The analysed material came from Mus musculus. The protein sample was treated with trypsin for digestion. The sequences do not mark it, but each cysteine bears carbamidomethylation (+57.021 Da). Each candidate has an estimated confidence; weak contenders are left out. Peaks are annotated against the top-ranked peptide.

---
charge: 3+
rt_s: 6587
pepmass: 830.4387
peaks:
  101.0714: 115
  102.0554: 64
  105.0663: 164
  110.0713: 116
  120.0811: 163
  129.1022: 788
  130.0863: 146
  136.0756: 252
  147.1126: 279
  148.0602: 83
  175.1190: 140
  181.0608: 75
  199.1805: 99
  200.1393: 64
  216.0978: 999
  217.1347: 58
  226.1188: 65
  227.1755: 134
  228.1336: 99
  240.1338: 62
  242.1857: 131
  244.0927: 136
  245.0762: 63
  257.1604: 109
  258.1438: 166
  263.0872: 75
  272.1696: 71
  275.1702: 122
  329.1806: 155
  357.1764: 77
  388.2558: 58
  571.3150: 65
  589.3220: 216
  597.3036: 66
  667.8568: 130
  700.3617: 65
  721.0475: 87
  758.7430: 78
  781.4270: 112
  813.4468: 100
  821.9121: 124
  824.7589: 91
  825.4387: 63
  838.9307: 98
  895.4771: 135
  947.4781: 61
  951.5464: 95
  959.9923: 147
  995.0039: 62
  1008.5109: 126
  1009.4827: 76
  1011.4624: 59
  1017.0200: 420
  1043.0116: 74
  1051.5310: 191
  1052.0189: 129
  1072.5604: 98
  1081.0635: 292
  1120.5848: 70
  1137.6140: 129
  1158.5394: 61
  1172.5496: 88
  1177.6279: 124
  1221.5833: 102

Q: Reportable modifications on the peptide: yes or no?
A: No, none to report.

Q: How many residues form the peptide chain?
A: Peptide length = 21 residues.

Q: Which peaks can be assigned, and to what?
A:
| m/z | ion |
|---|---|
| 101.0714 | Q immonium |
| 102.0554 | E immonium |
| 120.0811 | F immonium |
| 129.1022 | y1-H2O |
| 130.0863 | y1-NH3 |
| 147.1126 | y1 |
| 200.1393 | internal IN-CO |
| 216.0978 | b2 |
| 228.1336 | internal IN |
| 242.1857 | internal IK |
| 244.0927 | internal NE |
| 245.0762 | internal DE |
| 257.1604 | y2-H2O |
| 258.1438 | y2-NH3 |
| 275.1702 | y2 |
| 329.1806 | b3 |
| 357.1764 | internal NEI |
| 388.2558 | y3 |
| 571.3150 | b5 |
| 667.8568 | y11^2 |
| 700.3617 | b6 |
| 721.0475 | y18^3 |
| 758.7430 | y19^3 |
| 813.4468 | b7 |
| 824.7589 | prec-NH3^3 |
| 838.9307 | y14^2 |
| 895.4771 | y15^2 |
| 959.9923 | y16^2 |
| 1008.5109 | y17-NH3^2 |
| 1017.0200 | y17^2 |
| 1043.0116 | b18-NH3^2 |
| 1051.5310 | b18^2 |
| 1072.5604 | y18-NH3^2 |
| 1081.0635 | y18^2 |
| 1120.5848 | y9 |
| 1137.6140 | y19^2 |

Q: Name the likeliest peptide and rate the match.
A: SQIKNEINIDTLARDEFNLQK
ID confidence: 0.99